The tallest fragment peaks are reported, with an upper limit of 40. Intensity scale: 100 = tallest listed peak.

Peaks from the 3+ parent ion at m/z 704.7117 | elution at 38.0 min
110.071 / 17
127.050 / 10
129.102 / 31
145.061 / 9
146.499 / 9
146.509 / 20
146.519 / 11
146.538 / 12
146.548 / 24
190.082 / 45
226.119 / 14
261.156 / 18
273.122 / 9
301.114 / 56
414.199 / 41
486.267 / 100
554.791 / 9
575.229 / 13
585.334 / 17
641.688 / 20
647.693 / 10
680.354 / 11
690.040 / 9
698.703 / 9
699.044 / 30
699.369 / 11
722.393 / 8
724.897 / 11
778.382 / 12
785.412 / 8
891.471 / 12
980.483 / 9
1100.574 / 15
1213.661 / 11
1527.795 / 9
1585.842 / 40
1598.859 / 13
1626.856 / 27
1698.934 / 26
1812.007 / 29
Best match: (cam)-DQLIHNLLKEEHVPQNK [70%] / D(cam)QLIHNLLKEEHVPQNK [5%]
Measured neutral mass: 2111.113 Da
Assigned peaks under the best match: 261.156 y2, 486.267 y4, 585.334 y5, 722.393 y6, 980.483 y8, 554.791 y9^2, 724.897 y12^2, 1585.842 y13, 1698.934 y14, 1812.007 y15, 301.114 b2, 414.199 b3, 778.382 b6, 891.471 b7, 1527.795 b12, 1626.856 b13, 129.102 y1-H2O, 145.061 a1, 273.122 a2, 1598.859 a13, 698.703 p-H2O^3, 699.044 p-NH3^3, 226.119 int(PQ), 110.071 imm. H

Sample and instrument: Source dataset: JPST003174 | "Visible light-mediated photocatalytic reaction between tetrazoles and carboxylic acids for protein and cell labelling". The study develops a visible light-driven photocatalytic conversion of tetrazoles into nitrile imines that react with carboxylic acids in water, used to label carboxylic acid residues in proteins. Purified model proteins (bovine serum albumin, aldolase, chymotrypsinogen, glutathione S-transferase) and a control versus probe-treated sample were analysed by mass spectrometry to identify labelled sites. The protease used was trypsin. For these spectra the fragmentation method was HCD.